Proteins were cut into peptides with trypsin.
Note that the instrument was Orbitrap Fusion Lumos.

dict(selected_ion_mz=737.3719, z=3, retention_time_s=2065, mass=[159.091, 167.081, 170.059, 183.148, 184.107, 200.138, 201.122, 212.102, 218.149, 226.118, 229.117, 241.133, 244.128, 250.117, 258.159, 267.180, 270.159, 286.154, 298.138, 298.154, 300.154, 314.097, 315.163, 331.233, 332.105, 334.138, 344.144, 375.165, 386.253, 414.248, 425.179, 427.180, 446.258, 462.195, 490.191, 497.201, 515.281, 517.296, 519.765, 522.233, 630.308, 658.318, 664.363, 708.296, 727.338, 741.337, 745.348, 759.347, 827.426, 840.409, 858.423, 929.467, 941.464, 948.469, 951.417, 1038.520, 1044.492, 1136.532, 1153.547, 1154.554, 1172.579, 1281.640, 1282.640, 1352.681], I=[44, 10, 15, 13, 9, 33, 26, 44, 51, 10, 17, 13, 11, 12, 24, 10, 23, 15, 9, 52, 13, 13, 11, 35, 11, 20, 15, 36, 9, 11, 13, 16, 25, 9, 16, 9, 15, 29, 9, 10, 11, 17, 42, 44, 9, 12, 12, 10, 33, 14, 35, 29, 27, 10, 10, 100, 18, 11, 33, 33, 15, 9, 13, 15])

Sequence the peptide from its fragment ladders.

Precursor neutral mass is 2209.094 Da (m/z 737.3719, charge state 3+).

y-ion series, C-terminus onward, starting at 19.018 (water plus a proton):
y2 218.149: +199.131 = possibly A + K
y3 331.233: +113.084 = L/I
y4 446.258: +115.025 = D
y5 517.296: +71.038 = A
y6 664.363: +147.067 = F
y7 827.426: +163.063 = Y
y8 941.464: +114.038 = N
y9 1038.520: +97.056 = P
y10 1153.547: +115.027 = D
y11 1281.640: +128.093 = K
y12 1352.681: +71.041 = A
Subtract the last y ion from the whole peptide (MH+): 857.42 = a gap, left open

b ions: N-terminus first, starting mass one proton (1.007):
b 414.248: +413.241 = a gap, left open
b 658.318: +244.070 = possibly D + E, or M(+15.99) + P
b 745.348: +87.030 = S
b 858.423: +113.075 = L/I
b 929.467: +71.044 = A
b 1172.579: +243.112 = possibly D + K, or G + W

Sequence with mass gaps: [gap 413.241][gap 244.070]SLAKDPNYFADL[gap 199.131]. Leu and Ile weigh the same, so both are written L.

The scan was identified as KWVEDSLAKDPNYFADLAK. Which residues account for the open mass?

413.241: KWV, 413.243 by calculation
244.070: ED, 244.070 by calculation
199.131: AK, 199.132 by calculation
Calculated mass 2209.106 Da; observed 2209.094 Da.

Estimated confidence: 0.99
What each peak is:
- 159.09: W immonium
- 184.11: int PN-CO
- 200.14: y2-H2O
- 201.12: y2-NH3
- 212.10: int PN
- 218.15: y2
- 229.12: int VE
- 244.13: int KD
- 258.16: int WV-CO
- 286.15: int WV
- 298.15: b2-NH3
- 300.15: int ADL
- 314.10: int EDS-H2O
- 315.16: int AKD
- 331.23: y3
- 332.11: int EDS
- 334.14: int FAD
- 344.14: int VED
- 375.17: int PNY
- 386.25: a3
- 414.25: b3
- 425.18: int NYF
- 446.26: y4
- 490.19: int DPNY
- 497.20: int YFAD
- 517.30: y5
- 519.77: y9(2+)
- 522.23: int PNYF
- 658.32: b5
- 664.36: y6
- 708.30: int PNYFAD
- 727.34: b6-H2O
- 745.35: b6
- 827.43: y7
- 858.42: b7
- 929.47: b8
- 941.46: y8
- 948.47: y17(2+)
- 1038.52: y9
- 1153.55: y10
- 1154.55: y10 iso1
- 1172.58: b10
- 1281.64: y11
- 1282.64: y11 iso1
- 1352.68: y12